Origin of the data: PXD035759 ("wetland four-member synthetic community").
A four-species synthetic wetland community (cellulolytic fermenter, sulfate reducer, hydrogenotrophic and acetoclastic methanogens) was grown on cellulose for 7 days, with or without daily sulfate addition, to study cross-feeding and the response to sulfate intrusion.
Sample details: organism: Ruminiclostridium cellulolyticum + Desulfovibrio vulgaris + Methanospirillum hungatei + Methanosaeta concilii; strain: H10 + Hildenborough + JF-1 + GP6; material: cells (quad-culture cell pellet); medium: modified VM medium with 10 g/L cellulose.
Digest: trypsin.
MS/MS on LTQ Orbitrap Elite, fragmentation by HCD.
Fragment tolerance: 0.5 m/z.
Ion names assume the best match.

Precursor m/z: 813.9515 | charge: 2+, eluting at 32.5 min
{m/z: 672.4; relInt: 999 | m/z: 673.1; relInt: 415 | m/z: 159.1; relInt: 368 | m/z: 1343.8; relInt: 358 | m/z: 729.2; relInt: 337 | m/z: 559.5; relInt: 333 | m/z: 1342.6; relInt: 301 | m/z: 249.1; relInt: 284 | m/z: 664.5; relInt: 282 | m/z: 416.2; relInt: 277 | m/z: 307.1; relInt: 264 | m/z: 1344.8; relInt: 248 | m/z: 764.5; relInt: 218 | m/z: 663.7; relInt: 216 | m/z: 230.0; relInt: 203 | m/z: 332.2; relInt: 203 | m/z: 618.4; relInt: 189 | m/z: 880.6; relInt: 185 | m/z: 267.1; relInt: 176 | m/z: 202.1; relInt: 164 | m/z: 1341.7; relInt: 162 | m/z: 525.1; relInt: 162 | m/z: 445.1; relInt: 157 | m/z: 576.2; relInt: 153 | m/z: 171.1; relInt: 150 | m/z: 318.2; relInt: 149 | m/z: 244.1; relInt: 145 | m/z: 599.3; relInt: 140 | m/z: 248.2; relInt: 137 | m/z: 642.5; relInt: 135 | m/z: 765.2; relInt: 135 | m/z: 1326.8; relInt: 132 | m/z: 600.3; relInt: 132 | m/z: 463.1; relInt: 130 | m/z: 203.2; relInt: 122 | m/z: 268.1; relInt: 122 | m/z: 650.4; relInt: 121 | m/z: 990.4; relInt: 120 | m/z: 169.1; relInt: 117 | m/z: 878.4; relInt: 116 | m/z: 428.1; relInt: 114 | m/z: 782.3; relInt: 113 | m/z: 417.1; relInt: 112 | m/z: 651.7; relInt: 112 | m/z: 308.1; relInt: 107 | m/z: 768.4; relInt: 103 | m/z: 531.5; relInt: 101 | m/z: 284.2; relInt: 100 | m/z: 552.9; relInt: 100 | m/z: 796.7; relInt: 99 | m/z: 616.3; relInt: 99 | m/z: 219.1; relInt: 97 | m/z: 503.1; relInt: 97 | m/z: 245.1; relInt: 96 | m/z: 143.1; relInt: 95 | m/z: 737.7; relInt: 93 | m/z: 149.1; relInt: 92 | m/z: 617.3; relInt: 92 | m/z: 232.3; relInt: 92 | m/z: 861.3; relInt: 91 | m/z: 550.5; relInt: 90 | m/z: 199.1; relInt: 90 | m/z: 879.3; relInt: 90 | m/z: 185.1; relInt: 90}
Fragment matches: 428.1 is y3 +RPR, 768.4 is y6 +IQV, 559.5 is y9 2+ +GYE, 1343.8 is y11 +PE, 672.4 is y11 2+, 729.2 is y12 2+ +I, 764.5 is y13 2+ +A, 171.1 is b2 +VA, 284.2 is b3 +I, 880.6 is y7-NH3, 143.1 is a2, 1344.8 is y11 iso1
Interpretation: VAIPEGYEIQVRPR (90%)
Modified residues: none; Formula: C73H119N21O21; Explained intensity: 29%; Cleavages seen: 6 of 13; Species: Ruminiclostridium cellulolyticum; Measured neutral mass: 1625.888 Da